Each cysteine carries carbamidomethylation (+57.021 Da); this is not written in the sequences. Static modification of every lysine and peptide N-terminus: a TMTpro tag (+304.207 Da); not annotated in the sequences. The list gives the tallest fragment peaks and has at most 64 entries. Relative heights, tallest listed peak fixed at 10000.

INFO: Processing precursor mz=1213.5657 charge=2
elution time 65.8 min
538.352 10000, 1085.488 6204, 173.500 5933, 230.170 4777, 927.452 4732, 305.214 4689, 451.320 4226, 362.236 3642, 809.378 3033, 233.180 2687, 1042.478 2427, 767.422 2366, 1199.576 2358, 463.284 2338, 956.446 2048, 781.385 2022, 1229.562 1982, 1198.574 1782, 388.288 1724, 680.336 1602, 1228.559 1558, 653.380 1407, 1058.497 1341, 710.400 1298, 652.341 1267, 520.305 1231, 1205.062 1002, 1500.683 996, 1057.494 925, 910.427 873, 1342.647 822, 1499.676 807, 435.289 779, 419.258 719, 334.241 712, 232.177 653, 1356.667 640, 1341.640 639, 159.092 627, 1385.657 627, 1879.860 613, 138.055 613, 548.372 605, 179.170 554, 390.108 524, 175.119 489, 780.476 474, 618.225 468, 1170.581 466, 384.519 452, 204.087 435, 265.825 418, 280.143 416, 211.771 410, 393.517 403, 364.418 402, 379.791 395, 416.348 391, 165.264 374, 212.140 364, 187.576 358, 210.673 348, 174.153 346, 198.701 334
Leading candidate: GTGCEFELWDCGGDSK (0.99)
Calculated monoisotopic mass: 2425.1175 Da | Matched intensity: 71% | Backbone bonds with an ion: 15 of 15 | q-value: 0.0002 | Protein match: Intraflagellar transport protein 22 homolog (Ift22, Q5FVJ7) | Organism: Rattus norvegicus
Interpreted peaks: W immonium 159.092, whole tag 305.214, a1 334.241, b1 362.236, int DCGG 390.108, a2 435.289, y1 451.320, b2 463.284, b3 520.305, y2 538.352, a4 652.341, y3 653.380, b4 680.336, y4 710.400, y5 767.422, a5 781.385, b5 809.378, y6-NH3 910.427, y6 927.452, b6 956.446, y7 1042.478, a7 1057.494, b7 1085.488, a8 1170.581, b8 1198.574, b8 iso1 1199.576, p-NH3(2+) 1205.062, y8 1228.559, y8 iso1 1229.562, y9 1341.640, y9 iso1 1342.647, b10 1499.676, b10 iso1 1500.683

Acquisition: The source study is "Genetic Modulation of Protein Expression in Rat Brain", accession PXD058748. Derived from Rattus norvegicus. Sample details: material: whole brain. Proteins were cut into peptides with trypsin. Acquired on Orbitrap Fusion with HCD.